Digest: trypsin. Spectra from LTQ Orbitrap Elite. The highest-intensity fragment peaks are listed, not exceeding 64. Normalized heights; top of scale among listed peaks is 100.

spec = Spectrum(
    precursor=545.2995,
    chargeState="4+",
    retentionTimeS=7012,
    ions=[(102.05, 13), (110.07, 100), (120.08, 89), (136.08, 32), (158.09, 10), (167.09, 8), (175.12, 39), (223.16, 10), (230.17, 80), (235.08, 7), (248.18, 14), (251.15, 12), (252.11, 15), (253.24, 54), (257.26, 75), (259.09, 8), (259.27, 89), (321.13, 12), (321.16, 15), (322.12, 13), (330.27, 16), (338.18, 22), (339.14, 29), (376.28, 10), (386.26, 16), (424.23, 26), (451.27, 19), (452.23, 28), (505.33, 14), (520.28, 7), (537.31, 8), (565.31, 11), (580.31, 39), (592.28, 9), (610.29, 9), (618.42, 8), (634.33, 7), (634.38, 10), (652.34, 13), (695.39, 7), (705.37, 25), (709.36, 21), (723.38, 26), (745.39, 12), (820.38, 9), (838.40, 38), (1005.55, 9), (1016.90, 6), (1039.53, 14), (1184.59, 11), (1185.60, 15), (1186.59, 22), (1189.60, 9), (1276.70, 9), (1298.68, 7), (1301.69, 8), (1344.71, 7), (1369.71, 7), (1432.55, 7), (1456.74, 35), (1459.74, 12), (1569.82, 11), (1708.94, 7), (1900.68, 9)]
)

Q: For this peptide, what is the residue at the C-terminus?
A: R, that is, arginine.

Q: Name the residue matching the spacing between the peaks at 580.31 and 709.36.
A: The gap equals 129.05 and corresponds to glutamate (E), which has a residue mass of 129.04.

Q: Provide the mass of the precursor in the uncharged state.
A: It is 2177.169 Da, since (m/z − 1.00728) × 4 gives that value.

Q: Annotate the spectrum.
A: 102.05 immonium E | 110.07 immonium H | 120.08 immonium F | 136.08 immonium Y | 158.09 y1-NH3+ | 175.12 y1+ | 223.16 internal HL-CO | 230.17 cleaved tag | 251.15 internal HL | 252.11 internal NH | 259.09 internal EE | 321.13 internal SNH-H2O | 321.16 y2-NH3+ | 338.18 y2+ | 339.14 internal SNH | 424.23 a4+ | 451.27 y3+ | 452.23 b4+ | 505.33 internal FK[+229.1629] | 537.31 a5+ | 565.31 b5+ | 580.31 y4+ | 618.42 internal LFK[+229.1629] | 634.33 b6-H2O+ | 634.38 internal FK[+229.1629]E | 652.34 b6+ | 695.39 a7+ | 705.37 b7-H2O+ | 709.36 y5+ | 723.38 b7+ | 745.39 internal K[+229.1629]EEE | 820.38 y6-H2O+ | 838.40 y6+ | 1708.94 y12-H2O+

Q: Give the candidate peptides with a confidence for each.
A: LSNHLSALFK[+229.1629]EEELYR 99%